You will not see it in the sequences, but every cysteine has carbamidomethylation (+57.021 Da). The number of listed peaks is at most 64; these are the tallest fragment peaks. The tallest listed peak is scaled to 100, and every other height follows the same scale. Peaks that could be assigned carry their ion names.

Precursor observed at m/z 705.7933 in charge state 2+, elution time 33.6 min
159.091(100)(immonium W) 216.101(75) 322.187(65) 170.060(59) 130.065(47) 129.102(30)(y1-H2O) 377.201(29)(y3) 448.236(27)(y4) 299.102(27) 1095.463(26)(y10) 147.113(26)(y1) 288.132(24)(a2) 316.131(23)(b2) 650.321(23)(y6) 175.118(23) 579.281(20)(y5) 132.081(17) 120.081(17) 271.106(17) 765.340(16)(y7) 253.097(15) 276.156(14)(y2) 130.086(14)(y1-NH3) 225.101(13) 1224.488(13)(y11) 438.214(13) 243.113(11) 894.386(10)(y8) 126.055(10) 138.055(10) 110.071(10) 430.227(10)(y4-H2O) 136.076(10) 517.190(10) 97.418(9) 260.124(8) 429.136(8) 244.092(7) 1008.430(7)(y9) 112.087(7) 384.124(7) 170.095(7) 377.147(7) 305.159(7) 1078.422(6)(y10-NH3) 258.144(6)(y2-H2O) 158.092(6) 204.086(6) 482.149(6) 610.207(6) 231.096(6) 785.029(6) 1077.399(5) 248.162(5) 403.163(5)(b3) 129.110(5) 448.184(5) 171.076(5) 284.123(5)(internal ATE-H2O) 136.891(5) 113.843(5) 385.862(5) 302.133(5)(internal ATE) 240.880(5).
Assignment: WESNEDAMATEK - 0.99
Calculated monoisotopic mass: 1409.5769 Da | Explained intensity: 43% | Backbone bonds with an ion: 11 of 11 | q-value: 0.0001 | Order not fixed by the main ion series: none

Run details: Proteins were subjected to digestion with trypsin. Tandem mass spectra were obtained on Q Exactive by means of HCD fragmentation.